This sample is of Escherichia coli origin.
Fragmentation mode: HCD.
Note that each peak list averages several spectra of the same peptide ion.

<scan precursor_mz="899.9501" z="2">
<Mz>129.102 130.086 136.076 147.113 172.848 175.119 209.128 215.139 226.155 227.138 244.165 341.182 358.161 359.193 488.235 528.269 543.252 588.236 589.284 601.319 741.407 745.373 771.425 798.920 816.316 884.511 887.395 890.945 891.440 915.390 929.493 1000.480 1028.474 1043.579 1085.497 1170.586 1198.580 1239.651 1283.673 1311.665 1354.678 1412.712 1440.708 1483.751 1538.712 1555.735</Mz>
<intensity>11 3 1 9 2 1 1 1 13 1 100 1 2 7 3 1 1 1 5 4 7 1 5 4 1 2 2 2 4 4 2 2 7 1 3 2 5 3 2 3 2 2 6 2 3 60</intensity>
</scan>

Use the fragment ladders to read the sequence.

The neutral mass is 1797.886 Da for the 2+ precursor at m/z 899.9501.

y series from the C-terminal end, starting value H2O + H+ (19.018):
y1 147.113: +128.095 = K
y2 244.165: +97.052 = P
y3 359.193: +115.028 = D
y4 488.235: +129.042 = E
y5 601.319: +113.084 = L/I
y7 771.425: +170.106 = a gap (could be A + V, or G + L/I, in either order)
y8 884.511: +113.086 = L/I
Gap from the last y ion to MH+: 914.38 = an unassigned stretch

b ions in order from the N-terminus, measured from a proton (1.007):
b ion 588.236: +587.229 = an unassigned stretch
b ion 816.316: +228.080 = a gap (could be M + P, or N + N, in either order)
b ion 915.390: +99.074 = V
b ion 1028.474: +113.084 = L/I
b ion 1085.497: +57.023 = G
b ion 1198.580: +113.083 = L/I
b ion 1311.665: +113.085 = L/I
b ion 1440.708: +129.043 = E
b ion 1555.735: +115.027 = D
Taking water and the last b ion from MH+ leaves 225.15 = a gap (could be K + P, in either order)

The steps fix <gap 587.229><gap 228.080>VLGLLEDPK, where a mass stands for residues that they leave open. L is written for L/I.

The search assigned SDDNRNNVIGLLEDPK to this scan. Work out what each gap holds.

The gap of 587.229 is SDDNR, calculated 587.230.
The gap of 228.080 is NN, calculated 228.086.
Its calculated mass is 1797.886 Da, and the precursor gives 1797.886.

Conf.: 99%
Explained peaks: 129.102 [y1-H2O], 130.086 [y1-NH3], 147.113 [y1], 226.155 [y2-H2O], 227.138 [y2-NH3], 244.165 [y2], 341.182 [y3-H2O], 358.161 [internal-LED], 359.193 [y3], 488.235 [y4], 543.252 [b10²⁺], 588.236 [b5], 601.319 [y5], 741.407 [y13²⁺], 771.425 [y7], 798.920 [y14²⁺], 816.316 [b7], 884.511 [y8], 887.395 [a8], 890.945 [parent-H2O²⁺], 891.440 [parent-NH3²⁺], 915.390 [b8], 1000.480 [a9], 1028.474 [b9], 1085.497 [b10], 1170.586 [a11], 1198.580 [b11], 1283.673 [a12], 1311.665 [b12], 1412.712 [a13], 1440.708 [b13], 1538.712 [b14-NH3], 1555.735 [b14]